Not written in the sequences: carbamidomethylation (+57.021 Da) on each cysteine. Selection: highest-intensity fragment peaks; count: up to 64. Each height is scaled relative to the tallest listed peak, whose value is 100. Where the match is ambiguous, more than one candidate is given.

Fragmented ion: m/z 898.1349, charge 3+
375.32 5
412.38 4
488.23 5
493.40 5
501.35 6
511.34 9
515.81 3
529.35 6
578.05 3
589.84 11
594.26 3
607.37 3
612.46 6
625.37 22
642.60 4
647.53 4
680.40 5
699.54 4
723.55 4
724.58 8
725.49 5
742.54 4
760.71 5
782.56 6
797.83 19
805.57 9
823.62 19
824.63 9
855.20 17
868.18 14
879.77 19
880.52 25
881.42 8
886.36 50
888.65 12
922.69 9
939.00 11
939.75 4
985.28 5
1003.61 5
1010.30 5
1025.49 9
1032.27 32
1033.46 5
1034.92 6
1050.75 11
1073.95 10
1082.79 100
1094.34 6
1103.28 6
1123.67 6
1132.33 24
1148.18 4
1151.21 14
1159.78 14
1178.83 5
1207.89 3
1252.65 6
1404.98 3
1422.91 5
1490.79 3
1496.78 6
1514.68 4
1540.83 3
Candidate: EGDKVTGEVQQVEDKQVVVHINGGK
Conf.: 99%
Modifications: none | Theoretical neutral mass: 2691.3828 Da | Mass error: +0.0 ppm | Backbone bonds with an ion: 16 of 24 | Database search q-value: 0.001 | Protein: Small ribosomal subunit protein bS1 (rpsA, Q99U14)
Peaks accounted for: 375.32 y4 | 501.35 a5 | 511.34 b5-18 | 529.35 b5 | 589.84 y11^2 | 607.37 y6-18 | 612.46 b6-18 | 625.37 y6 | 647.53 y12^2 | 724.58 y7 | 725.49 y7 isotope | 805.57 y8-18 | 823.62 y8 | 824.63 y8 isotope | 855.20 y24^3 | 880.52 y16-18^2 | 886.36 b16^2 | 922.69 y9 | 939.00 y17^2 | 985.28 b18^2 | 1003.61 y18^2 | 1032.27 y19^2 | 1050.75 y10 | 1082.79 y20^2 | 1103.28 b20^2 | 1132.33 y21^2 | 1159.78 b21^2 | 1178.83 y11 | 1422.91 y13 | 1496.78 b14-18 | 1514.68 b14

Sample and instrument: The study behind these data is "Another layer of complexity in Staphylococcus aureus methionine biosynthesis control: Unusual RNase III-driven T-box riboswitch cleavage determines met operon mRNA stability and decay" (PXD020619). The sample analysed here came from Staphylococcus aureus subsp. aureus str. Newman. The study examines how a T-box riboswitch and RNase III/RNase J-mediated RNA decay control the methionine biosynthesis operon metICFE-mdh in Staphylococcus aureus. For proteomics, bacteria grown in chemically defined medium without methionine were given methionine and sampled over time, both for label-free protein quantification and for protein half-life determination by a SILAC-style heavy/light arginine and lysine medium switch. Sample details: strain: Newman; material: cells; medium: chemically defined medium without methionine; treatment: methionine addition after methionine deprivation; dose: 10 mM methionine. The peptides come from proteins digested with trypsin. Fragment m/z values are accurate only to about 0.5.